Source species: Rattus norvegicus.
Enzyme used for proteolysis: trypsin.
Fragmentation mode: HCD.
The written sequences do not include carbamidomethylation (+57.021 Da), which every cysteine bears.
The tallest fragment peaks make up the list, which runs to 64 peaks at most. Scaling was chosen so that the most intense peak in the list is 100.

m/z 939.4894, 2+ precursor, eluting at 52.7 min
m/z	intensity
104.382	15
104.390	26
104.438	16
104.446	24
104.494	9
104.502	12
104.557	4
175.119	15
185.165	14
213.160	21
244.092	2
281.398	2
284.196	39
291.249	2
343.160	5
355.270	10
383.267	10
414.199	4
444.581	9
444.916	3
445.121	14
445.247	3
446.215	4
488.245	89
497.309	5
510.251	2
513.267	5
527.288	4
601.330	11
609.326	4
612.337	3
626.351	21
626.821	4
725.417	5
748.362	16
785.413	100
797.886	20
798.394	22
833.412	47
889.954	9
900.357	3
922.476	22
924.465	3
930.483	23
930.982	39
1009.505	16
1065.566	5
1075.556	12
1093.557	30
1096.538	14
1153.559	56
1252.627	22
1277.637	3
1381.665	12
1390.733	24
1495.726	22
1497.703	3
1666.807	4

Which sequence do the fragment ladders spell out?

The precursor at m/z 939.4894, charge 2+, has a neutral mass of 1876.964 Da.

The y series goes from the C-terminus, and its starting value is water plus a proton (19.018):
y1 175.119: +156.101 = R
y(n) 488.245: +313.126 = a gap that this step does not resolve
y(n) 601.330: +113.085 = L/I
y(n) 785.413: +184.083 = perhaps P + S (order unknown)
y(n) 922.476: +137.063 = H
y(n) 1009.505: +87.029 = S
y(n) 1096.538: +87.033 = S
y(n) 1153.559: +57.021 = G
y(n) 1252.627: +99.068 = V
y(n) 1381.665: +129.038 = E
y(n) 1495.726: +114.061 = N
What remains between the final y ion and the whole peptide (MH+)? 382.25 = a gap that this step does not resolve

b ions: N-terminus first, starting mass one proton (1.007):
b2 213.160: +212.153 = perhaps L/I + V (order unknown)
b3 284.196: +71.036 = A
b4 383.267: +99.071 = V
b5 497.309: +114.042 = N
b6 626.351: +129.042 = E
b7 725.417: +99.066 = V
b(n) 1093.557: +368.140 = a gap that this step does not resolve
b(n) 1277.637: +184.080 = perhaps P + S (order unknown)
b(n) 1390.733: +113.096 = L/I

Sequence with mass gaps: <gap 212.153>AVNEVGSSH<gap 184.080>L<gap 313.126>R. I and L are not distinguished.

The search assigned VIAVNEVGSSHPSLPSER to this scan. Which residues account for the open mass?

The gap of 212.153 is VI, calculated 212.152.
The gap of 184.080 is PS, calculated 184.085.
The gap of 313.126 is PSE, calculated 313.127.
Total: 1876.964 Da calculated, 1876.964 Da from the precursor.

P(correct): 99%
Matched peaks:
  785.413 y7
  488.245 y4
  1153.559 y11
  833.412 y16++
  930.982 precursor-NH3++
  284.196 b3
  1093.557 b11
  1390.733 b14
  930.483 precursor-H2O++
  922.476 y8
  798.394 y15++ isotope
  1495.726 y14
  1252.627 y12
  626.351 b6
  213.160 b2
  797.886 y15++
  748.362 y14++
  1009.505 y9
  175.119 y1
  1096.538 y10
  185.165 a2
  1381.665 y13
  1075.556 b11-H2O
  601.330 y5
  383.267 b4
  355.270 a4
  889.954 y17++
  343.160 int. VNE
  497.309 b5
  725.417 b7
  1065.566 a11
  609.326 b6-NH3
  414.199 int. AVNE
  626.821 y12++
  1277.637 b13
  244.092 int. NE